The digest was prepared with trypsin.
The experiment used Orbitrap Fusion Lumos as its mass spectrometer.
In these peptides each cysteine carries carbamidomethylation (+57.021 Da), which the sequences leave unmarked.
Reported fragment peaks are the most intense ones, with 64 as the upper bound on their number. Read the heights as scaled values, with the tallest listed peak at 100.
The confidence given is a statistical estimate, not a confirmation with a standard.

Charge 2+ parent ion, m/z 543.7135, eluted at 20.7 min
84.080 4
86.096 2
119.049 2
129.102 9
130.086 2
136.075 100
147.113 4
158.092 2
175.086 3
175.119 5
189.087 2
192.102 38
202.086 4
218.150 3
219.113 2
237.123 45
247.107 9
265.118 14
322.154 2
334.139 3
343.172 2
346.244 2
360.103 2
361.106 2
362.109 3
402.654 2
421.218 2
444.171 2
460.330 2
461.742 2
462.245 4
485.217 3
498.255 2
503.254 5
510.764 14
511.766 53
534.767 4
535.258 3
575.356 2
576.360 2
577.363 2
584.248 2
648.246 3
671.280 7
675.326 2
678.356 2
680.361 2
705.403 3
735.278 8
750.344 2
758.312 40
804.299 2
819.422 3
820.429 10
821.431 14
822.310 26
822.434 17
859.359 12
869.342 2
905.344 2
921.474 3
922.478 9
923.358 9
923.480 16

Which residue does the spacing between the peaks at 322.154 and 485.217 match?
Delta = 163.063; match: tyrosine (Y) (residue mass 163.063).

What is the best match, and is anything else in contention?
YTSSM[Dioxidation]YM[Oxidation]R - very likely, 90%

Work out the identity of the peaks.
136.075 (Imm-Y); 237.123 (a2); 758.312 (y6-64); 822.310 (y6); 265.118 (b2); 859.359 (y7-64); 923.358 (y7); 247.107 (b2-18); 735.278 (y5); 671.280 (y5-64); 175.119 (y1); 334.139 (b3-18); 485.217 (y3); 648.246 (y4); 421.218 (y3-64); 189.087 (internal TS); 584.248 (y4-64); 804.299 (y6-18); 905.344 (y7-18); 402.654 (y6-18(2+)); 158.092 (y1-17); 322.154 (y2)

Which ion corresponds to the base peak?
That peak, m/z 136.075, is Imm-Y: the immonium ion of tyrosine.